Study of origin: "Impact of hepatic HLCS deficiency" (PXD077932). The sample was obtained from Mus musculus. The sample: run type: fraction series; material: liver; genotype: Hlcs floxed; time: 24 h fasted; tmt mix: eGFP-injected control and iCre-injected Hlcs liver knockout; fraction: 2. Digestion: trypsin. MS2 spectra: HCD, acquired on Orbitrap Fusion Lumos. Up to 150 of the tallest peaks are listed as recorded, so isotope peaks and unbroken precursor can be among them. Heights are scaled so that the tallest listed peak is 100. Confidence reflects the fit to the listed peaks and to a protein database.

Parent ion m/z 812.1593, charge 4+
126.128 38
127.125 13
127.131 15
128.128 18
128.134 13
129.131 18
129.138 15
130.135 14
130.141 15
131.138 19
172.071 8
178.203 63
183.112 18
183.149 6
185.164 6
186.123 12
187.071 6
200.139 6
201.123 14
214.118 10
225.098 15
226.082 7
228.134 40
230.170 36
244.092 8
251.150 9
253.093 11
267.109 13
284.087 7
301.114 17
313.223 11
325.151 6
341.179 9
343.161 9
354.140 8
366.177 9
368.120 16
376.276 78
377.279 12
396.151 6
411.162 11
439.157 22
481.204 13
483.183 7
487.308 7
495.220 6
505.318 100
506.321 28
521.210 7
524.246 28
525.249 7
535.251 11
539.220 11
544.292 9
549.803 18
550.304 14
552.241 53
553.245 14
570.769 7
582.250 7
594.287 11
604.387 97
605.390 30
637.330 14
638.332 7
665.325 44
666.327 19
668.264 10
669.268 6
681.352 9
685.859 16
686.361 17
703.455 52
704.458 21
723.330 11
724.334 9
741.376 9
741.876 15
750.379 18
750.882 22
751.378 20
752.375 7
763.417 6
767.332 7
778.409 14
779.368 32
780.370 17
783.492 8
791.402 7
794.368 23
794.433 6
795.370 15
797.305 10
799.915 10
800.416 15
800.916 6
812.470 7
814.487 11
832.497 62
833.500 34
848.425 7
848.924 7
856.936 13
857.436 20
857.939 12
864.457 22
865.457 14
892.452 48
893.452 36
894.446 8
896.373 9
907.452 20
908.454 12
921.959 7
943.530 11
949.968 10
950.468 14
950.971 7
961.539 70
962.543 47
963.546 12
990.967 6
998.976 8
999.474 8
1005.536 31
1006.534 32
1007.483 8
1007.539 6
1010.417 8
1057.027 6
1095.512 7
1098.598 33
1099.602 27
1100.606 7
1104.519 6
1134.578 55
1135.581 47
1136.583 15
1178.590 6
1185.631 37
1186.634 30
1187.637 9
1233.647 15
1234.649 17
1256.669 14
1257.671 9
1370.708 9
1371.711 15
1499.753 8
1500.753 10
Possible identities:
1) AGVLADDHLIEVNGENVENASHEEVVEK(tmt) (firm)
Modifications: a TMT 6/10/11-plex tag on K28
Monoisotopic mass: 3244.6051 Da
Mass error: +0.9 ppm
Explained intensity: 75%
Bonds covered: 20 of 27
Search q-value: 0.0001
Source protein: Na(+)/H(+) exchange regulatory cofactor NHE-RF3 (Pdzk1, Q9JIL4)
Organism: Mus musculus
Precursor neutral mass: 3244.608 Da
Residues the ladder does not order: A1-V3, L4-H8, G14-E15
Assigned peaks: y1 +K(tmt) = 376.276, y2 +E = 505.318, y3 +V = 604.387, y4 +V = 703.455, y5 +E = 832.497, y6 +E = 961.539, y7 +H = 1098.598, y7 2+ = 549.803, y8 +S = 1185.631, y9 +A = 1256.669, y10 +N = 1370.708, y10 2+ = 685.859, y11 +E = 1499.753, y11 2+ = 750.379, y12 2+ +V = 799.915, y13 2+ +N = 856.936, y15 2+ +GE = 949.968, b3 +AGV = 228.134, b8 = 779.368, b9 +L = 892.452, b10 +I = 1005.536, b11 +E = 1134.578, b12 +V = 1233.647, y2-H2O = 487.308, y5-H2O = 814.487, y6-H2O = 943.530, y11-H2O 2+ = 741.376, y12-NH3 2+ = 791.402, y13-NH3 2+ = 848.425, y25-H2O 2+ = 1500.753, a3 = 200.139, a8 = 751.378, a9 = 864.457, NG internal = 172.071, VN-CO internal = 186.123, AD internal = 187.071, VN internal = 214.118, SH internal = 225.098, EN-H2O internal = 226.082, EN internal = 244.092, HL internal = 251.150, DH internal = 253.093, HE internal = 267.109, NGE internal = 301.114, EVN-H2O internal = 325.151, EVN internal = 343.161, SHE internal = 354.140, DHL internal = 366.177, DDH internal = 368.120, HEE internal = 396.151, ADDH internal = 439.157, DDHL internal = 481.204, SHEE internal = 483.183, HEEV internal = 495.220, cleaved tag = 230.170, reporter ion = 126.128, reporter ion = 127.125, reporter ion = 127.131, reporter ion = 128.128, reporter ion = 128.134, reporter ion = 129.131, reporter ion = 129.138, reporter ion = 130.135, reporter ion = 130.141, reporter ion = 131.138, y1 isotope = 377.279, y2 isotope = 506.321, y7 2+ isotope = 550.304, y3 isotope = 605.390, y10 2+ isotope = 686.361, y4 isotope = 704.458, y11 2+ isotope = 750.882, a8 isotope = 752.375, b8 isotope = 780.370, y12 2+ isotope = 800.416, y12 2+ 2nd isotope = 800.916, y5 isotope = 833.500, y13-NH3 2+ isotope = 848.924, y13 2+ isotope = 857.436, y13 2+ 2nd isotope = 857.939, a9 isotope = 865.457, b9 isotope = 893.452, y15 2+ isotope = 950.468, y15 2+ 2nd isotope = 950.971, y6 isotope = 962.543, y6 2nd isotope = 963.546, b10 isotope = 1006.534, b10 2nd isotope = 1007.539, y7 isotope = 1099.602, y7 2nd isotope = 1100.606, b11 isotope = 1135.581, b11 2nd isotope = 1136.583, y8 isotope = 1186.634, y8 2nd isotope = 1187.637, b12 isotope = 1234.649, y9 isotope = 1257.671, y10 isotope = 1371.711